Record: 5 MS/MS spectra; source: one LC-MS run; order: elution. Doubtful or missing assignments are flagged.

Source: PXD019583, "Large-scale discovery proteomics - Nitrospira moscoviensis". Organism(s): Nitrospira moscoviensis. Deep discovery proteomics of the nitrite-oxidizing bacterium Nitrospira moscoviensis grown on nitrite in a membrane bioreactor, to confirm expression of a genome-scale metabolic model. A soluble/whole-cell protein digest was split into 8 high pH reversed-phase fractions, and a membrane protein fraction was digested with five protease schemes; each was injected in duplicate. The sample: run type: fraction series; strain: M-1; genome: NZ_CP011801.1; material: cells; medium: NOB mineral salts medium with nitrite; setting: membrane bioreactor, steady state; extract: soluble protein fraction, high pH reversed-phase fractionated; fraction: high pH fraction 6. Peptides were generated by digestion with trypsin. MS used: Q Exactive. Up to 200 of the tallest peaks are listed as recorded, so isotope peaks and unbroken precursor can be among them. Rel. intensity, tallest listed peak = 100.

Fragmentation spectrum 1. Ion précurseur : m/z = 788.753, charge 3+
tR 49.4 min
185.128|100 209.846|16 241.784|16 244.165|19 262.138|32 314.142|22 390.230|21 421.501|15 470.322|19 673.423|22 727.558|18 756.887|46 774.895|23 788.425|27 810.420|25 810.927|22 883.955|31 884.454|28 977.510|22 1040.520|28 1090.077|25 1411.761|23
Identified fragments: b2 (185.128), y2 (262.138), y16++ (883.955), y16++ isotope (884.454), y20++ (1040.520), y21++ (1090.077), y15++ (810.420), y14++ (774.895), y13 (1411.761), y15++ isotope (810.927), y6 (673.423), internal GANA (314.142), y3 (390.230)
Proposed sequence: AIVGANAFAHTSGIHQDGLLKDK as its M+1 isotope (confidence 0.90)
Calculated mass: 2362.2393 Da | Bonds covered: 9 of 22 | Protein match: 2-isopropylmalate synthase (leuA, A0A0K2G8K3) | Protein positions: 286-308

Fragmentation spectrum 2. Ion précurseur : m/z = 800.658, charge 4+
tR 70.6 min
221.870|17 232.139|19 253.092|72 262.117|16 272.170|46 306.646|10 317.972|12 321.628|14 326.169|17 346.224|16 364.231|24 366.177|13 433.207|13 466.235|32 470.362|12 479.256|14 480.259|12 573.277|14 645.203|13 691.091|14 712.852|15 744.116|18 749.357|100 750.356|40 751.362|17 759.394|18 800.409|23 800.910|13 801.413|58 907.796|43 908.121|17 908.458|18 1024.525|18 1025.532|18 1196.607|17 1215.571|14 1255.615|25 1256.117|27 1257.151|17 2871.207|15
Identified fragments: y6 (749.357), y6 isotope (750.356), y3 (466.235), y21++ isotope (1256.117), y21++ (1255.615), b3 (364.231), prec++++ (800.409), internal DPL (326.169), y6 2nd isotope (751.362), b3-H2O (346.224), b4 (479.256), y6-H2O++ (366.177)
Proposed sequence: LLHDPLTTFLSEREPKPDTMKPADYQR as its M+1 isotope (confidence 0.60)

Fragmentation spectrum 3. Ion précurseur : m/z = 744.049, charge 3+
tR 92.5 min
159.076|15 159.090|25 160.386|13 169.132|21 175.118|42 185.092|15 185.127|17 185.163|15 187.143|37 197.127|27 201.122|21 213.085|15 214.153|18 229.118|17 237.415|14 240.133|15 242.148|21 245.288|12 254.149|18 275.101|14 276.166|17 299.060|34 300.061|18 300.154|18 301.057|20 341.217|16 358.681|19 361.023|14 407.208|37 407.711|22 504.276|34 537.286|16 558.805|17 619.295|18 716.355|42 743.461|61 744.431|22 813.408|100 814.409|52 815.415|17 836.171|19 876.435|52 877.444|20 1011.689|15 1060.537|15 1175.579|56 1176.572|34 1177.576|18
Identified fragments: y7 (813.408), b10 (1175.579), b7 (876.435), y7 isotope (814.409), y1 (175.118), y6 (716.355), y7++ (407.208), b10 isotope (1176.572), y4 (504.276), Imm-W (159.090), y7++ isotope (407.711), internal DL-CO (201.122), internal LQ (242.148), b7 isotope (877.444), y6++ (358.681), internal IAD (300.154), internal LQ-CO (214.153), b10 2nd isotope (1177.576), internal RFEW (619.295), internal IA (185.127), y2 (276.166), y7 2nd isotope (815.415), internal DL (229.118), internal PD-CO (185.092), internal PD (213.085)
Proposed sequence: SRFEWGLIADLQPPDVETR as its M+1 isotope (confidence 0.99)
Calculated mass: 2228.1226 Da | Bonds covered: 7 of 18 | Protein match: Chromosomal replication initiator protein DnaA (dnaA, A0A0K2G696) | Protein positions: 263-281

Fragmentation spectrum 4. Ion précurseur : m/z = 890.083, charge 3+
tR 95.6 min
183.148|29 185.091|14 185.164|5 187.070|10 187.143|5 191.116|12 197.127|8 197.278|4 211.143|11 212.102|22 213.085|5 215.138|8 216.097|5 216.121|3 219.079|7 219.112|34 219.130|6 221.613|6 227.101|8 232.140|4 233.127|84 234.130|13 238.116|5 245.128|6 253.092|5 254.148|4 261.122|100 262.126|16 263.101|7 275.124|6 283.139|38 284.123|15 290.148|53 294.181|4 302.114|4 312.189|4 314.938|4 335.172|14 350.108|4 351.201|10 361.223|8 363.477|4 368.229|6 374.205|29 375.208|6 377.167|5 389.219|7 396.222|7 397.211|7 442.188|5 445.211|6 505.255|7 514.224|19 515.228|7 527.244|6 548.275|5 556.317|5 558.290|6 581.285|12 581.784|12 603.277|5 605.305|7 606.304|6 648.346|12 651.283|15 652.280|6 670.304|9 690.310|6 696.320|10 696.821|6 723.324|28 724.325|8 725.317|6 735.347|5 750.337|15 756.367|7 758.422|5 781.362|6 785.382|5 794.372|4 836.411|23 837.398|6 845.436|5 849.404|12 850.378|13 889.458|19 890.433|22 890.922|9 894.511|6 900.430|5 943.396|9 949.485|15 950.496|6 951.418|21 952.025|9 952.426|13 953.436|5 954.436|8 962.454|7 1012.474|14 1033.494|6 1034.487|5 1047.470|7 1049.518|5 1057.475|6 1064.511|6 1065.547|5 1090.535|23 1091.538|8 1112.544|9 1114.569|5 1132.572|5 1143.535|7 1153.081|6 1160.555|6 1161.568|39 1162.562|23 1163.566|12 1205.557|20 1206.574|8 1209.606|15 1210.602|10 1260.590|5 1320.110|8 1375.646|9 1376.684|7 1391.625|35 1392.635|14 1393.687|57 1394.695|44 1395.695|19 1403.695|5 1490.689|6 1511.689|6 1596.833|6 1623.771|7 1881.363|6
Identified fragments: y12 (1393.687), y12 isotope (1394.695), y6 (723.324), y7 (836.411), y12 2nd isotope (1395.695), y10 (1209.606), y8 (949.485), b2 (187.070), y10 isotope (1210.602), b9 (943.396), y9 (1112.544), y6 isotope (724.325), y4 (505.255), y10++ (605.305), y8 isotope (950.496), y9-NH3++ (548.275), y2 (232.140)
Proposed sequence: GESPESQEVM(ox)AIPSPYLLSMC(cam)IGR as its M+1 isotope (confidence 0.90)
Calculated mass: 2666.2390 Da | Bonds covered: 10 of 23 | Protein match: Putative NHL repeat protein (NITMOv2_1342, A0A0K2G9Z7) | Protein positions: 138-161

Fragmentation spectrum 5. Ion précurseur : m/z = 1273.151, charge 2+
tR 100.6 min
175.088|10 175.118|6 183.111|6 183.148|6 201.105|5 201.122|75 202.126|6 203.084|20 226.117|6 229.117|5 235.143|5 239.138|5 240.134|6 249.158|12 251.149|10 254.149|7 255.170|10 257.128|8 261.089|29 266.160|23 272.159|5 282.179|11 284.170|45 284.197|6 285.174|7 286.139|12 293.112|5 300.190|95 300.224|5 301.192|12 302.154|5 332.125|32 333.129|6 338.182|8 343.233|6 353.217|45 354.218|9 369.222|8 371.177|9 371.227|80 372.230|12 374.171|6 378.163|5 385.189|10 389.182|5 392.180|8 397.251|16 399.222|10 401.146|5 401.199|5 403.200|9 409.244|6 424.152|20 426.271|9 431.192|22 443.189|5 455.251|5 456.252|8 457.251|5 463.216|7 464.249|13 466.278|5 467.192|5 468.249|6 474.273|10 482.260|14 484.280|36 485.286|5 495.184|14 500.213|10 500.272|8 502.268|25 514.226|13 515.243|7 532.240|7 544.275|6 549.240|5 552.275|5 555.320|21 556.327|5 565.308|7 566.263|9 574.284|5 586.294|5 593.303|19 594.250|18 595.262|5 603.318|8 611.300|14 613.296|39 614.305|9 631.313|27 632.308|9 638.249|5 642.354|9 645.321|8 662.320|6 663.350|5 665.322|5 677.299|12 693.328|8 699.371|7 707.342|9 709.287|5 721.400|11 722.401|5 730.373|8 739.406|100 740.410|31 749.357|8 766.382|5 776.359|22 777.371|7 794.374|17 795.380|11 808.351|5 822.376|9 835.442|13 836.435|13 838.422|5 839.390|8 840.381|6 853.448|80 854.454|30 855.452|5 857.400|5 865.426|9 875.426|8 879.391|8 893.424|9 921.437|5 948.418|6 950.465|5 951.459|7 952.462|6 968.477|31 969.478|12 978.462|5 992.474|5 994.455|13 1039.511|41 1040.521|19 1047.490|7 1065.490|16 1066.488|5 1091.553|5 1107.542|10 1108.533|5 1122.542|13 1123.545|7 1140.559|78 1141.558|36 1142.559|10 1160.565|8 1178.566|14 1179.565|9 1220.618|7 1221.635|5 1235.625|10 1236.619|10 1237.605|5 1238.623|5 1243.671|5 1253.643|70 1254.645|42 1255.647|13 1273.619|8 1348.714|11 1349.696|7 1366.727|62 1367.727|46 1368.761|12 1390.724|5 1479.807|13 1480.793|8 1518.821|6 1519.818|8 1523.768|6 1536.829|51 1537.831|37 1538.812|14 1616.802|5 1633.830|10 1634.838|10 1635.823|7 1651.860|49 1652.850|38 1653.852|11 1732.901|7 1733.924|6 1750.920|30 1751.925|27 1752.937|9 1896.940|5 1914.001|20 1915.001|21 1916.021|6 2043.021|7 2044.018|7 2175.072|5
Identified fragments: y7 (739.406), b3 (300.190), b4 (371.227), y8 (853.448), y11 (1140.559), b2 (201.122), y12 (1253.643), y13 (1366.727), y15 (1536.829), y16 (1651.860), y13 isotope (1367.727), y2 (284.170), b4-H2O (353.217), y12 isotope (1254.645), y10 (1039.511), b6-H2O (613.296), y16 isotope (1652.850), y15 isotope (1537.831), y11 isotope (1141.558), y4 (484.280), internal AME (332.125), y9 (968.477), y7 isotope (740.410), y8 isotope (854.454), y17 (1750.920), internal ME (261.089), y17 isotope (1751.925), b6 (631.313), b5 (502.268), y2-H2O (266.160), b7-H2O (776.359), internal VAME (431.192), y5 (555.320), y18 isotope (1915.001), y18 (1914.001), internal MEY (424.152), internal AM (203.084), internal PSASLH (593.303), y10 isotope (1040.521), b7 (794.374), b10 (1065.490), y3 (397.251), b11 (1178.566), y11-H2O (1122.542), y8-H2O (835.442), y12 2nd isotope (1255.647), y14 (1479.807), internal DGL (286.139), y9 isotope (969.478), b4 isotope (372.230), b3 isotope (301.192), b3-H2O (282.179), y7-H2O (721.400), y13-H2O (1348.714), b7 isotope (795.380), y16 2nd isotope (1653.852), y16-H2O (1633.830), y12-H2O (1235.625), y12-H2O isotope (1236.619), y16-H2O isotope (1634.838), y11 2nd isotope (1142.559), a5 (474.273), internal AM-CO (175.088), internal DGLL (399.222), internal LH (251.149), b11 isotope (1179.565), y6 (642.354), b4-H2O isotope (354.218), b6-H2O isotope (614.305), y17 2nd isotope (1752.937), b11-H2O (1160.565), internal EYV (392.180), a6 (603.318), y15-NH3 (1519.818), internal SLH (338.182), b8-H2O (875.426), y13-NH3 (1349.696), y2 isotope (285.174), y23-NH3++ (1220.618), y19 (2043.021), internal ASL-H2O (254.149), y19 isotope (2044.018), y17-H2O (1732.901), y11-H2O isotope (1123.545), internal AME isotope (333.129), internal IVA (284.197), internal EYV-H2O (374.171), b2-H2O (183.111), a4 (343.233), y15-H2O (1518.821), b2 isotope (202.126), internal EY (293.112), y9-H2O (950.465), internal VAM (302.154), y8 2nd isotope (855.452), b10 isotope (1066.488), y4 isotope (485.286), y5 isotope (556.327), a7 (766.382), internal LTAD (401.199), y4-H2O (466.278), y7-H2O isotope (722.401), internal YVD (378.163), internal ASL (272.159)
Proposed sequence: SIVAMEYVDGLLLTADNPSASLHK as its M+1 isotope (confidence 0.99)
Calculated mass: 2543.2941 Da | Bonds covered: 21 of 23 | Protein match: Proteasome subunit alpha (prcA, A0A0K2GH61) | Protein positions: 31-54